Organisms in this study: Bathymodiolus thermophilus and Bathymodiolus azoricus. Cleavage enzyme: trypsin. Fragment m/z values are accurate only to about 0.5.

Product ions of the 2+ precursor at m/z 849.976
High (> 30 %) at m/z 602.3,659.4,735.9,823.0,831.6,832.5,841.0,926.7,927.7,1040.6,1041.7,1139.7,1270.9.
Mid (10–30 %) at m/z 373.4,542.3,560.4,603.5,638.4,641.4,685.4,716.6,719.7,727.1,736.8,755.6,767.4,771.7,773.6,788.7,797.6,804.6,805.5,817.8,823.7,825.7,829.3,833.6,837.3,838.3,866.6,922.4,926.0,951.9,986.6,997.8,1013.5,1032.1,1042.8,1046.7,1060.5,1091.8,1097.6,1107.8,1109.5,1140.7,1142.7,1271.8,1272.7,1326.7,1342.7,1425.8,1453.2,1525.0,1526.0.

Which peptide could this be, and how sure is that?
1. DITVMVNPLTEIVVR, probability 99%

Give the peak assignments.
373.4 -> y3 +VVR; 716.6 -> y6 +TEI; 926.7 -> y8 +PL; 1040.6 -> y9 +N; 1139.7 -> y10 +V; 1270.9 -> y11 +M; 685.4 -> y12^2 +V; 735.9 -> y13^2 +T; 560.4 -> b5; 659.4 -> b6 +V; 773.6 -> b7 +N; 1326.7 -> b12; 1425.8 -> b13 +V; 1525.0 -> b14 +V; 542.3 -> b5-18; 641.4 -> b6-18; 755.6 -> b7-18; 841.0 -> prec-18^2; 927.7 -> y8 iso1; 1041.7 -> y9 iso1; 1140.7 -> y10 iso1; 1271.8 -> y11 iso1; 1526.0 -> b14 iso1

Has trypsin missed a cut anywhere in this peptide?
No site was missed.

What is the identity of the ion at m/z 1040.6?
m/z 1040.6 is identified as y9, representing the last 9 residues (NPLTEIVVR), charge 1+.

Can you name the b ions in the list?
b5, b6, b7, b12, b13 and b14.

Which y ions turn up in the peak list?
y3, y6, y8, y9, y10, y11, y12 and y13.